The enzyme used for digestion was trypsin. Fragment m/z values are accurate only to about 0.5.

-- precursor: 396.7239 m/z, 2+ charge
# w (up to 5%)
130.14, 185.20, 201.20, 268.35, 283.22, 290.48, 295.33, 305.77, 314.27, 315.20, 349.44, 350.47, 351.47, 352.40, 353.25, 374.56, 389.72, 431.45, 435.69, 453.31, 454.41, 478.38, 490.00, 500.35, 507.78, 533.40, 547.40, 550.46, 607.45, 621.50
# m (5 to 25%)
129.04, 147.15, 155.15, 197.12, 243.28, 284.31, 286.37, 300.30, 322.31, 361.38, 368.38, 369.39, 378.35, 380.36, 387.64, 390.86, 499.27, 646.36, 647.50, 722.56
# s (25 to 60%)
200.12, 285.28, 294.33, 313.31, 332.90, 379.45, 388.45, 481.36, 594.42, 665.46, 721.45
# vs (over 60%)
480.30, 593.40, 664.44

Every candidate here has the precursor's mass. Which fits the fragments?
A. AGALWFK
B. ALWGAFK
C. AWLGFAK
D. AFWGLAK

It is A, AGALWFK. For the b and y ions, the match counts are 13 for A, 7 for B, 5 for C and 5 for D.

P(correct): 99%
Fragment ions:
147.15 y1
294.33 y2
480.30 y3
593.40 y4
664.44 y5
332.90 y5²⁺
721.45 y6
361.38 y6²⁺
129.04 b2
200.12 b3
313.31 b4
499.27 b5
646.36 b6
387.64 precursor-H2O²⁺
481.36 y3 M+1
500.35 b5 M+1
594.42 y4 M+1
647.50 b6 M+1
665.46 y5 M+1
722.56 y6 M+1